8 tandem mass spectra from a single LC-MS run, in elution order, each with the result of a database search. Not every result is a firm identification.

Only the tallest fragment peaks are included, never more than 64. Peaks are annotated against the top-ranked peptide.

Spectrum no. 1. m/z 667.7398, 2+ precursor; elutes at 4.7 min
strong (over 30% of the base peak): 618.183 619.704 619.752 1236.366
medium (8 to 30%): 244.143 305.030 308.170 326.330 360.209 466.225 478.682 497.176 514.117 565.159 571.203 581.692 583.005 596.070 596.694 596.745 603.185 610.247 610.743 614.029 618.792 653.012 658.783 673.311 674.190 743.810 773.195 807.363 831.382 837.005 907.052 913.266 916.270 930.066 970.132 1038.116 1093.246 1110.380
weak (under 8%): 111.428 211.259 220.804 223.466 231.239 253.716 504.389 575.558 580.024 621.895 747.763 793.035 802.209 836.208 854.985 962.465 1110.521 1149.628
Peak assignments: 497.176 is y8-H2O++
Putative peptide: S(ph)RSHS(ph)PM(ox)SNR, probability 0.20; or SRSHS(ph)PM(ox)S(ph)NR, probability 0.15; or SRS(ph)HS(ph)PM(ox)SNR, probability 0.15; or something else, probability 0.50
The peaks do not settle the modification site.

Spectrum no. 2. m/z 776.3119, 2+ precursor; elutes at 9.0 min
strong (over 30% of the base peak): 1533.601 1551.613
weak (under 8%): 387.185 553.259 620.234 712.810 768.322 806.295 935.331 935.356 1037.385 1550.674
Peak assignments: 620.234 is y4+, 806.295 is y6+ +GE, 935.331 is y7+ +E, 387.185 is b3+ +EKE, 1551.613 is precursor+
Putative peptide: EKEETEGETEY(ph)K, probability 0.75; or EKEETEGET(ph)EYK, probability 0.15
The peaks do not settle the modification site.

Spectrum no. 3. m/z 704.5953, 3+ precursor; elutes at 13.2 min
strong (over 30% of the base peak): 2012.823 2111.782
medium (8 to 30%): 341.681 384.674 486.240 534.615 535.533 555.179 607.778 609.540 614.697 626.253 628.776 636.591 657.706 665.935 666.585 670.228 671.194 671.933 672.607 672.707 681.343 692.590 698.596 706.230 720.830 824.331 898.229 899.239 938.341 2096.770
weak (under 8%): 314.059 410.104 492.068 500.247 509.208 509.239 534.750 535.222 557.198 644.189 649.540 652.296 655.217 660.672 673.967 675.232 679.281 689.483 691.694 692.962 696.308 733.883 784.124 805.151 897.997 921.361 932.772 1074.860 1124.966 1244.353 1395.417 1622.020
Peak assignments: 410.104 is y3+ +HS(ph)S, 898.229 is y7+, 672.707 is y11++, 681.343 is b7+, 607.778 is b12++, 671.933 is precursor-H3PO4+++, 698.596 is precursor-H2O+++, 2111.782 is precursor+
Putative peptide: RGGHSSVSTESESSS(ph)FHS(ph)S, probability 0.20; or RGGHSSVSTESESS(ph)SFHS(ph)S, probability 0.15; or RGGHSSVSTESES(ph)SSFHS(ph)S, probability 0.10; or RGGHSSVSTESESS(ph)S(ph)FHSS, probability 0.05; or something else, probability 0.50
The peaks do not settle the modification site.

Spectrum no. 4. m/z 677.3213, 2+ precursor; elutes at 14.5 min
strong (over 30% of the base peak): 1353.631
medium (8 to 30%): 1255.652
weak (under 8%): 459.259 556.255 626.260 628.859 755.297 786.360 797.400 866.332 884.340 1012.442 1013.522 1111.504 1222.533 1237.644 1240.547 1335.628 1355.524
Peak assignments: 459.259 is y4+, 626.260 is y5+ +S(ph), 755.297 is y6+ +E, 884.340 is y7+ +E, 1012.442 is y8+ +K, 1111.504 is y9+ +V, 556.255 is y9++, 1240.547 is y10+ +E, 786.360 is y7-H3PO4+, 866.332 is y7-H2O+, 1013.522 is y9-H3PO4+, 1222.533 is y10-H2O+, 797.400 is b7-H3PO4+, 1353.631 is precursor+
Putative peptide: IEVKEES(ph)PQSK, probability 0.98
Molecular formula: C54H93N14O24P
Mass error: +4.1 ppm
Residues the ladder does not order: P8-K11

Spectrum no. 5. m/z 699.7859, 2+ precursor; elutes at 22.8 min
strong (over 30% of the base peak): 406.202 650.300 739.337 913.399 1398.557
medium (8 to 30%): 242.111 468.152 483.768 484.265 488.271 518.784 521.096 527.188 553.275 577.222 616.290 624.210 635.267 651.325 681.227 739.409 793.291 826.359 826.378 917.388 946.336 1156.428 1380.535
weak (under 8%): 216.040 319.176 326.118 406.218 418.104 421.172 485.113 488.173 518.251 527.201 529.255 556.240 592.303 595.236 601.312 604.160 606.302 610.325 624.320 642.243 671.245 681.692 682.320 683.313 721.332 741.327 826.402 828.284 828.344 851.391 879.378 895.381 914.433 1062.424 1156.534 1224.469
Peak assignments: 319.176 is y3+ +SGR, 406.202 is y4+ +S, 553.275 is y5+ +F, 682.320 is y6+ +E, 739.337 is y7+ +G, 826.378 is y8+ +S, 913.399 is y9+ +S, 1156.428 is y10+ +Y(ph), 635.267 is y11++ +L, 1224.469 is b11+, 721.332 is y7-H2O+, 895.381 is y9-H2O+, 468.152 is b3-H2O+, 828.284 is b7-H2O+, 1398.557 is precursor+, 418.104 is int Y(ph)SS, 421.172 is int SGEF
Putative peptide: ELY(ph)SSGEFSSGR, probability 0.99
Molecular formula: C56H84N15O25P
Mass error: +5.1 ppm
Residues the ladder does not order: S10-G11

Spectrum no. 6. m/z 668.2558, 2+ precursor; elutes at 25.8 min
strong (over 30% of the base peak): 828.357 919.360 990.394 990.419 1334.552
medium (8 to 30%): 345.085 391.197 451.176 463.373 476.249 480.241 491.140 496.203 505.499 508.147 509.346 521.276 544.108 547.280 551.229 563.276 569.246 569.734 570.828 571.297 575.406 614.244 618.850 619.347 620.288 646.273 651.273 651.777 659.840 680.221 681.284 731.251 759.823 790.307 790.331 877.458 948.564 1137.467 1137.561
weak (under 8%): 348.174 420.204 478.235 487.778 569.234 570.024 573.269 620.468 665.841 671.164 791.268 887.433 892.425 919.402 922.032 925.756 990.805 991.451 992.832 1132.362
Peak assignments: 420.204 is y4+, 681.284 is y6+ +C(cam)T, 828.357 is y7+ +F, 345.085 is b2+ +TY(ph), 508.147 is b3+ +Y, 1132.362 is b8+
Putative peptide: TY(ph)YFC(cam)TDTGK, probability 0.85; or something else, probability 0.15
Molecular formula: C56H79N12O22PS
Mass error: +6.0 ppm
Residues the ladder does not order: T1-Y2, C5-T6, D7-T8, G9-K10

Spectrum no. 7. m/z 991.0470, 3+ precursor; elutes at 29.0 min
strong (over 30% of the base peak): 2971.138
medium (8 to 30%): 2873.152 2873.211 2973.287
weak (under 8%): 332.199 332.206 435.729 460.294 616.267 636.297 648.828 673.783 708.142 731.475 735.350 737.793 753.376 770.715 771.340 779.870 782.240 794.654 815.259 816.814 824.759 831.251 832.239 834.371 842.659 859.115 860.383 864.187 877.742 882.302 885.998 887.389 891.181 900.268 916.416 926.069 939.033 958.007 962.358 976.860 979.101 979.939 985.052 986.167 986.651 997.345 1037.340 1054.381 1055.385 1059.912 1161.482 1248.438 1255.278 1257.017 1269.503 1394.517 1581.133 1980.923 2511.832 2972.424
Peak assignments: 735.350 is y6+, 1037.340 is y17++, 2511.832 is y21+, 332.199 is b3+ +ALF, 460.294 is b4+ +K, 1054.381 is b18++, 771.340 is b14-H3PO4++, 985.052 is precursor-H2O+++, 2971.138 is precursor+
Putative peptide: ALFKPPEDSQDDES(ph)DS(ph)DAEEEQTTK, probability 0.40; or ALFKPPEDS(ph)QDDESDS(ph)DAEEEQTTK, probability 0.35; or ALFKPPEDS(ph)QDDES(ph)DSDAEEEQTTK, probability 0.05; or something else, probability 0.20
The peaks do not settle the modification site.

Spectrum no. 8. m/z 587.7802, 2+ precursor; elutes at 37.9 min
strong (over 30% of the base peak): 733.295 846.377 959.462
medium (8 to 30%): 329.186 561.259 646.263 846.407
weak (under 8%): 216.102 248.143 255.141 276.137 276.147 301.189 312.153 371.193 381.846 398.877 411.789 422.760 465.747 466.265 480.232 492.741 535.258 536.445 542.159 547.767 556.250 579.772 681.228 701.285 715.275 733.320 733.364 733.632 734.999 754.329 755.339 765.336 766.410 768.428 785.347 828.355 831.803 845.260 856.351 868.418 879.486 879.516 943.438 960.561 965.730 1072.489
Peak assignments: 646.263 is y4+, 733.295 is y5+ +S, 846.377 is y6+ +L, 959.462 is y7+ +L, 480.232 is y7++, 216.102 is b2+ +SQ, 329.186 is b3+ +L, 715.275 is y5-H2O+, 828.355 is y6-H2O+, 535.258 is y8-H2O++, 312.153 is b3-NH3+, 754.329 is b6-H2O+, 301.189 is a3+
Putative peptide: SQLLSY(ph)IDR, probability 0.99
Molecular formula: C48H80N13O19P
Mass error: +2.3 ppm
Residues the ladder does not order: S1-Q2, Y6-R9

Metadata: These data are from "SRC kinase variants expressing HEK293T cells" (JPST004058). The analysed material came from Homo sapiens. The sample: strain: HEK293T; material: cell lysate; extract: TiO2 phosphopeptide enrichment. Enzyme used for proteolysis: trypsin.